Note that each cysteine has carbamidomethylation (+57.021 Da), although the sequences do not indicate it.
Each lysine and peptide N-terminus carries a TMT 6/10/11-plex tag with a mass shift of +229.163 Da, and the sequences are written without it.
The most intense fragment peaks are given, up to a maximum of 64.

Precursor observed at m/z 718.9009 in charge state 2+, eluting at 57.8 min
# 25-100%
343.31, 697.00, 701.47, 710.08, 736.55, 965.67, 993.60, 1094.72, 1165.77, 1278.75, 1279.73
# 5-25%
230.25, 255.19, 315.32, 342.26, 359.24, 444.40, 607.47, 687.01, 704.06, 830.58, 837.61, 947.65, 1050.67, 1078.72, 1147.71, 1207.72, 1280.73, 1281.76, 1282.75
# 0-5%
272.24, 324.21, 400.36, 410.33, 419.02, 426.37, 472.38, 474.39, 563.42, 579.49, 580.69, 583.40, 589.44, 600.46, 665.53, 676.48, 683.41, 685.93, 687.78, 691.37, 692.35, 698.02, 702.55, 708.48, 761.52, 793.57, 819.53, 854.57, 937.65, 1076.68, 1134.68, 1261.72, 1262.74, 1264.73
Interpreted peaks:
y2-NH3	255.19
y2	272.24
a1	315.32
y3-NH3	342.26
b1	343.31
y3	359.24
b2-H2O	426.37
b2	444.40
y4	472.38
a3	579.49
y5-NH3	583.40
b3-H2O	589.44
y5	600.46
b3	607.47
y6-H2O	683.41
y6	701.47
y6 iso1	702.55
a4	708.48
precursor-H2O(2+)	710.08
b4	736.55
b5-H2O	819.53
y7	830.58
b5	837.61
a6	937.65
b6-H2O	947.65
b6	965.67
y8	993.60
y9-H2O	1076.68
b7	1078.72
y9	1094.72
b8-H2O	1147.71
b8	1165.77
b9	1262.74
Top hit: ITYETQISPR [secure]
PTMs: only the fixed ones
Molecular formula: C61[13C]4H106N15[15N]O20
Mass error: -0.1 ppm
Share of listed intensity explained: 62%
Protein: Inhibitor of nuclear factor kappa-B kinase subunit beta (IKBKB, O14920)
Position in protein: 395-404
Organism: Homo sapiens
Observed mass: 1435.787 Da

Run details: Taxon: Homo sapiens. Sample details: run type: fraction series; strain: Jurkat; material: cells; health: T-cell acute lymphoblastic leukemia cell line; time: 4 hours; tmt channels: vehicle (DMSO) x3, ALV1 1 µM, ALV2 1 µM; fraction: 22. Enzyme: trypsin. These are CID spectra acquired on Orbitrap Fusion Lumos. The fragment scans are low resolution (about ±0.5 m/z).